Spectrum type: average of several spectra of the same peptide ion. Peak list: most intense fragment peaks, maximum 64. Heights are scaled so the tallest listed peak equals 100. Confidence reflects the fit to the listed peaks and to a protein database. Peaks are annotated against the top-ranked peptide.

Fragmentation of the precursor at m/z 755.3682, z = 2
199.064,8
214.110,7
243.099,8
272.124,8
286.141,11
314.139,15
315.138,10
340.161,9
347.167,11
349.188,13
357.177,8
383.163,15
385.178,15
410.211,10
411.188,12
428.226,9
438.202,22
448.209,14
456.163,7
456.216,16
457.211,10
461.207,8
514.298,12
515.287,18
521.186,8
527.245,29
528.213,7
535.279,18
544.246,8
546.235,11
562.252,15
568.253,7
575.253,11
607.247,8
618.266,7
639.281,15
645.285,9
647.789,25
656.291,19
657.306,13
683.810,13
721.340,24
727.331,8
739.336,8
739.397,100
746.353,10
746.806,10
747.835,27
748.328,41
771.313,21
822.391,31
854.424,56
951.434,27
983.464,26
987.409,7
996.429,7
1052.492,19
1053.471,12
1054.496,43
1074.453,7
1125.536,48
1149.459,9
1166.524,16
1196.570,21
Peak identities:
m/z 514.298: y4
m/z 739.397: y6 +PQ
m/z 854.424: y7 +D
m/z 983.464: y8 +E
m/z 1054.496: y9 +A
m/z 1125.536: y10 +A
m/z 1196.570: y11 +A
m/z 243.099: b4
m/z 314.139: b5 +A
m/z 385.178: b6 +A
m/z 456.216: b7 +A
m/z 527.245: b8 +A
m/z 656.291: b9 +E
m/z 771.313: b10 +D
m/z 996.429: b12 +PQ
m/z 438.202: b7-18
m/z 286.141: a5
m/z 357.177: a6
m/z 746.353: precursor-18^2+
m/z 272.124: internal AAE
m/z 457.211: b7 M+1
Possible peptides:
1. AGGGAAAAEDPQPELR (99%)
Chemical formula: C62H100N20O24; Calculated monoisotopic mass: 1508.7219 Da; Intensity explained: 47%; Backbone bonds with an ion: 8 of 15

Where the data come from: The biological source of the sample is Zea mays. Spectra were acquired by CID fragmentation.